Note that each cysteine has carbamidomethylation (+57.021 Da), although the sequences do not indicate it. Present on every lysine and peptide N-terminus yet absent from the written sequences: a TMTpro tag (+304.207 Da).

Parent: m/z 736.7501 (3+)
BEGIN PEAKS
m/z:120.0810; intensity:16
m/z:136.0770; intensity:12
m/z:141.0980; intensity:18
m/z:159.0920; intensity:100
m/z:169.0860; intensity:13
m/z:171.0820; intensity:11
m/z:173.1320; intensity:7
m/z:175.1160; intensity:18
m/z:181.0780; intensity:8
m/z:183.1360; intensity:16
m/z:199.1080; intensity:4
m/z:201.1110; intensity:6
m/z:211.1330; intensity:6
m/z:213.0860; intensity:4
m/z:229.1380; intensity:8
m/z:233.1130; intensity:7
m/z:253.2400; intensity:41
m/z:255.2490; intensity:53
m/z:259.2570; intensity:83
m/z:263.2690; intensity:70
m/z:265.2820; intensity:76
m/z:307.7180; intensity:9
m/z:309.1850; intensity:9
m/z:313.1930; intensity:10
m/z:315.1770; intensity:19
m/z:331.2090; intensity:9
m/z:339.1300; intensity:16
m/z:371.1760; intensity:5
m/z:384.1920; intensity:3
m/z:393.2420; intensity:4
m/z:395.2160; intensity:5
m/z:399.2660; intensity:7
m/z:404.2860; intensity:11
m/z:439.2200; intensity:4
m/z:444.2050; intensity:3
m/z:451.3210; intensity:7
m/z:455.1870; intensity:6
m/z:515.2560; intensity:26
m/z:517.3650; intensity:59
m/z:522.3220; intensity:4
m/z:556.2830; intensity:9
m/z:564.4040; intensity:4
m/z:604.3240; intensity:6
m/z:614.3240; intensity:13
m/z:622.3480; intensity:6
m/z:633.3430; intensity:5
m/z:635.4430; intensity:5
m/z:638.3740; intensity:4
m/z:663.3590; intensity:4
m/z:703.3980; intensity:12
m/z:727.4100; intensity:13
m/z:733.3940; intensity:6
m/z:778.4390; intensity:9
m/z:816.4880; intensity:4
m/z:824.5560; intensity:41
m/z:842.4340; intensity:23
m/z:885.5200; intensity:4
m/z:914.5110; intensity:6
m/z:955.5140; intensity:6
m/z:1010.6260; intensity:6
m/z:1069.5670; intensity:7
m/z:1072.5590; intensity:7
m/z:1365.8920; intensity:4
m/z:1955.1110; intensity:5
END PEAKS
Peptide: VLPPLWENLDLVPAGDR
Estimated confidence: very strong, 99%
Modifications: only the fixed ones
Monoisotopic mass: 2207.2275 Da
Backbone bonds with an ion: 11 of 16
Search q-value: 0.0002
From protein: Carbonic anhydrase (I79_020061, G3I927)
Organism: Cricetulus griseus
Peak assignments:
159.0920  immonium W
175.1160  y_1
404.2860  b_1
515.2560  y_5
517.3650  b_2
614.3240  y_6
727.4100  y_7
824.5560  b_5
842.4340  y_8
955.5140  y_9
1010.6260  b_6
1069.5670  y_10

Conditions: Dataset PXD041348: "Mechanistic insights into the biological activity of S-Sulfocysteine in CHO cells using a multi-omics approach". Sample from Cricetulus griseus. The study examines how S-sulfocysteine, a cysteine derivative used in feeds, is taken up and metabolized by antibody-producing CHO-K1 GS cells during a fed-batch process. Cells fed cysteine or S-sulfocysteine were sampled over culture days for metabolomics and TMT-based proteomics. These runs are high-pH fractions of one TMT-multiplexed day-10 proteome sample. Experimental condition: run type: fraction series; strain: CHO-K1 GS; material: cells; extract: tryptic peptides, high pH reversed-phase fraction; fraction: fraction 3. Proteolysis: trypsin. The mass spectrometer was timsTOF Pro.